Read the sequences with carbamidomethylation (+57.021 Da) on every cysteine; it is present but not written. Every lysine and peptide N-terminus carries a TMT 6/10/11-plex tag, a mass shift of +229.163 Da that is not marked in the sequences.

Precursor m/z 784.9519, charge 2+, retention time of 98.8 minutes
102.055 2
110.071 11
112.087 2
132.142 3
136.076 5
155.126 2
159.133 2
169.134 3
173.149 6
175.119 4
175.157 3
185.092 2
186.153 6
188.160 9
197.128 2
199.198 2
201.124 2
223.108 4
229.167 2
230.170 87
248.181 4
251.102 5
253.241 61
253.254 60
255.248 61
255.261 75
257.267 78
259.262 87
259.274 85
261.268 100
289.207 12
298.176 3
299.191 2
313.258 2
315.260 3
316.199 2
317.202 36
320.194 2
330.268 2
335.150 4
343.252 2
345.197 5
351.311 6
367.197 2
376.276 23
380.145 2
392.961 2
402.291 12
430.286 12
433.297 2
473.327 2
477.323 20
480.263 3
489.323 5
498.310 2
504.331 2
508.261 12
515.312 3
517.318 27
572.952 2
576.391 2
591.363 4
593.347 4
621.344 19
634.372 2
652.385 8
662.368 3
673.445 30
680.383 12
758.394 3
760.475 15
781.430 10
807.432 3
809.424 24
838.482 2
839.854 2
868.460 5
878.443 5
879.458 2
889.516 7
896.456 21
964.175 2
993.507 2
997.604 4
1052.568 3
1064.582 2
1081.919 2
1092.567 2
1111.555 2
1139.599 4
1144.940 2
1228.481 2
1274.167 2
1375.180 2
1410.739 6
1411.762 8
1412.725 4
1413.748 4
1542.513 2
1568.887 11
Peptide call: SISYESPVTK, 0.99
Formula: C65[13C]8H119N13[15N]2O22
Backbone bonds with an ion: 9 of 9
Protein's organism: Mytilus galloprovincialis
Assigned peaks:
intact tag 230.170
b1 317.202
y4 673.445
b3 517.318
b5 809.424
y1 376.276
b6 896.456
y2 477.323
y5 760.475
a1 289.207
a2 402.291
b2 430.286
b4 680.383
precursor 1568.887
a5 781.430
a4 652.385
y6 889.516
Y immonium 136.076
a6 868.460
b6-H2O 878.443
a3 489.323
b4-H2O 662.368
internal PVT 298.176
b8 1092.567
a8 1064.582
E immonium 102.055
y3 576.391
b7 993.507
internal SYE 380.145

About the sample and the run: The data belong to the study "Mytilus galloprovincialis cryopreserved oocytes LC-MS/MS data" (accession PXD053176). The specimen is from Mytilus galloprovincialis. The sample: material: oocytes; multiplexed conditions: seawater control, DMSO 1.5 M, ethylene glycol 1.5 M, each cryoprotectant with flash freezing or monitored slow freezing; fraction: 4. enzyme=trypsin. Run on LTQ Orbitrap Elite.